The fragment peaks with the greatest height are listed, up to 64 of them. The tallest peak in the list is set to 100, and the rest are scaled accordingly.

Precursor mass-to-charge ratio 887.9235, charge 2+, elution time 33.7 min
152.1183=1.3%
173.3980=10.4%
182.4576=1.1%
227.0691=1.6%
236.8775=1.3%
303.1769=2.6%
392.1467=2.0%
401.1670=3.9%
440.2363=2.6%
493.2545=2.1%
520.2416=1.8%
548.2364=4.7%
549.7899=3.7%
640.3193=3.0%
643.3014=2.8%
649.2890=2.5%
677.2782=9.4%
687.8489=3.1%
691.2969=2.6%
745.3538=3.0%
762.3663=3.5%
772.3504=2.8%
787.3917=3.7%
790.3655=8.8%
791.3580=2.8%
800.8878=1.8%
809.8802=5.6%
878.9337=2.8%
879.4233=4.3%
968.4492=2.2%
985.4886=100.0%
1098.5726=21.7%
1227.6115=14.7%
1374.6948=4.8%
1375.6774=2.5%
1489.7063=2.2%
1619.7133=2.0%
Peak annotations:
- 303.1769: y2
- 440.2363: y3
- 640.3193: y5
- 787.3917: y6
- 985.4886: y8
- 493.2545: y8^2+
- 1098.5726: y9
- 549.7899: y9^2+
- 1227.6115: y10
- 1374.6948: y11
- 687.8489: y11^2+
- 1489.7063: y12
- 745.3538: y12^2+
- 809.8802: y13^2+
- 401.1670: b4
- 548.2364: b5
- 677.2782: b6
- 790.3655: b7
- 968.4492: y8-NH3
- 800.8878: y13-H2O^2+
- 772.3504: b7-H2O
- 520.2416: a5
- 649.2890: a6
- 762.3663: a7
- 878.9337: precursor-H2O^2+
- 879.4233: precursor-NH3^2+
- 392.1467: int(EDF)
Possible identities:
#1 GVEDFELPTFAEHQR	99%
Modifications: none | Error: +0.1 ppm | Bond coverage: 10 of 14 | From protein: Serine--tRNA ligase (serS, A0A0D8FR43) | Location: 137-151 | Precursor neutral mass: 1773.832 Da

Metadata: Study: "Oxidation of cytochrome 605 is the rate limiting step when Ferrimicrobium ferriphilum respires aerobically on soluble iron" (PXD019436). Derived from Ferrimicrobium acidiphilum DSM 19497. Recorded for this sample: run type: fraction series; strain: DSM 19497; material: cells; fraction: basic reverse phase fraction 09. The peptides come from proteins digested with trypsin. Data were collected with HCD fragmentation on Orbitrap Fusion.